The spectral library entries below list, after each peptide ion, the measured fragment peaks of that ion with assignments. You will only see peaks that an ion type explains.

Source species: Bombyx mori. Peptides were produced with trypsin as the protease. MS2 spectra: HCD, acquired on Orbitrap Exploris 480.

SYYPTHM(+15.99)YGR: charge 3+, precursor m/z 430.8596
136.077 97 = imm Y
175.120 25 = y1
223.109 100 = a2
251.104 9 = b2
308.155 14 = y5-CH4SO^2
340.155 13 = y5^2
358.680 6 = y6-CH4SO^2
390.680 9 = y6^2
395.208 8 = y3
407.206 13 = y7-CH4SO^2
439.206 22 = y7^2
478.243 14 = y4-CH4SO
542.242 8 = y4
615.306 12 = y5-CH4SO
679.303 10 = y5
716.352 14 = y6-CH4SO
780.350 10 = y6
813.411 8 = y7-CH4SO
Conf.: 0.98